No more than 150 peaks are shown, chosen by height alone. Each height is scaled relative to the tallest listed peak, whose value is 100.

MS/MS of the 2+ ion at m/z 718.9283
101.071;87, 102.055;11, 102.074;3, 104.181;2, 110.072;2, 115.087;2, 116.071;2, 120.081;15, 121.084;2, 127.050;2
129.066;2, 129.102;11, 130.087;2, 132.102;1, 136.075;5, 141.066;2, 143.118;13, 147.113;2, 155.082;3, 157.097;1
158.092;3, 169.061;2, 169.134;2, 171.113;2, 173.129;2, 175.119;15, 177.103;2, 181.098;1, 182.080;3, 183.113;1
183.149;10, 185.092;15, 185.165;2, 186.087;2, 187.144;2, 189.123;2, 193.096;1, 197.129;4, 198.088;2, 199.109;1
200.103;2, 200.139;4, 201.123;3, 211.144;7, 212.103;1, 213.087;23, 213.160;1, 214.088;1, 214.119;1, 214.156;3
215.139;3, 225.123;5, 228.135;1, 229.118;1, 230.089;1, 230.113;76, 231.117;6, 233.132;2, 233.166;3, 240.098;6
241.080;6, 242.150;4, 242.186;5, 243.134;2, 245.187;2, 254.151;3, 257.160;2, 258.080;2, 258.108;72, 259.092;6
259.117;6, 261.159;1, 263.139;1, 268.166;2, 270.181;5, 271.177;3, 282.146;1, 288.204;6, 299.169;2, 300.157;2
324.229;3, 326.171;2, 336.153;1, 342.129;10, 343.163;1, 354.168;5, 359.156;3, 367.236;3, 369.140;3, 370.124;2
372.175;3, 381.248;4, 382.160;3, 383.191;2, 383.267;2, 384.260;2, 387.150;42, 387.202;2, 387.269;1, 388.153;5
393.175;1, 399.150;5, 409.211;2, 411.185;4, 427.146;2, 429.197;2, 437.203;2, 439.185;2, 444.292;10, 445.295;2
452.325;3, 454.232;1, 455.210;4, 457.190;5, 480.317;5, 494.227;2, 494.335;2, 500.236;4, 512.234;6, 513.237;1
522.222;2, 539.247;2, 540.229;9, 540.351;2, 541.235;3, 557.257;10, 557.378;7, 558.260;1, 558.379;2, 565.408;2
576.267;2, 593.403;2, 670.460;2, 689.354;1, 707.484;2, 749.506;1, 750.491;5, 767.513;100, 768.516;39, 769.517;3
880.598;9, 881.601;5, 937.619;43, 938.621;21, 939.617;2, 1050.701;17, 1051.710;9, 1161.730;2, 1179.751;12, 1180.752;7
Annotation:
175.119  y1
288.204  y2
387.269  y3
444.292  y4
557.378  y5
670.460  y6
767.513  y7
384.260  y7^2
880.598  y8
937.619  y9
1050.701  y10
1179.751  y11
129.066  b1
258.108  b2
387.150  b3
500.236  b4
557.257  b5
158.092  y1-NH3
271.177  y2-NH3
540.351  y5-NH3
750.491  y7-NH3
1161.730  y11-H2O
240.098  b2-H2O
369.140  b3-H2O
539.247  b5-H2O
101.071  a1
230.113  a2
359.156  a3
129.102  int GV-CO
143.118  int LG-CO
157.097  int GV
171.113  int LG
183.149  int LP-CO
185.165  int VL-CO
211.144  int LP
213.160  int VL
215.139  int EL-CO
225.123  int EL-H2O
241.080  int EE-H2O
243.134  int EL
259.092  int EE
268.166  int GLP
270.181  int LGV
282.146  int ELG-H2O
300.157  int ELG
324.229  int LPI
354.168  int EEL-H2O
372.175  int EEL
381.248  int LGLP
383.267  int ILGV
429.197  int EELG
480.317  int PILGV
593.403  int PILGVL
102.055  immonium E
102.074  a1 M+1
231.117  a2 M+1
388.153  b3 M+1
445.295  y4 M+1
558.260  b5 M+1
558.379  y5 M+1
768.516  y7 M+1
769.517  y7 M+2
881.601  y8 M+1
938.621  y9 M+1
939.617  y9 M+2
1051.710  y10 M+1
1180.752  y11 M+1
Proposed peptide: [Carbamidomethyl]-AEELGLPILGVLR
Est. probability: 65%
Lower-ranked matches: AE[Carbamidomethyl]ELGLPILGVLR, 10%; another sequence or form, 25%
Positional isomers that this scan does not fully resolve.
Precursor neutral mass: 1435.842 Da

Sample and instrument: Recorded for this sample: genotype: wild type. Digestion was done with trypsin. MS2 fragmentation method: HCD.